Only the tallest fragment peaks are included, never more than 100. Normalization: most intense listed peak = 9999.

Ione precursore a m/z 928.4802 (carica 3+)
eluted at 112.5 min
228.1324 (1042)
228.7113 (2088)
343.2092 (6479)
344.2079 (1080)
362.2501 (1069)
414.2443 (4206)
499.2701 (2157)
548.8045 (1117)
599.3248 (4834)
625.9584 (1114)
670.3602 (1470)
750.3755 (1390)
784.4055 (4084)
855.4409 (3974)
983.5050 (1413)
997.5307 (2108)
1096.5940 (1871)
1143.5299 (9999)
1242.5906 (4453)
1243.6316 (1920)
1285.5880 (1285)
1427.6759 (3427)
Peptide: GAVKPSSIQEVFLGQVC(cam)QANAGQAPAR [0.99]
PTMs: carbamidomethylation on C17; Error: +0.1 ppm; Intensity explained: 84%; Backbone bonds with an ion: 13 of 26; Species: Caenorhabditis elegans; Order not shown by the fragments: G1-V3, K4-E10, F12-L13, G14-Q15, G22-Q23, P25-R27
Identified fragments: y3 = 343.2092 | y4 = 414.2443 | y6 = 599.3248 | y7 = 670.3602 | y8 = 784.4055 | y9 = 855.4409 | y10 = 983.5050 | y11 = 1143.5299 | y12 = 1242.5906 | y14 = 1427.6759 | b3 = 228.1324 | b10 = 997.5307 | b10^2 = 499.2701 | b11 = 1096.5940 | b11^2 = 548.8045

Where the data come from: Source organism: Caenorhabditis elegans. Sample details: material: whole animals, neuronal proteins labelled by TurboID; genotype: pkc-1(nj3) loss of function; pan-neuronal TurboID; time: young adult; extract: streptavidin-enriched proteins, total peptides. Cleaved with trypsin. Precursors were fragmented using HCD; instrument: Q Exactive HF.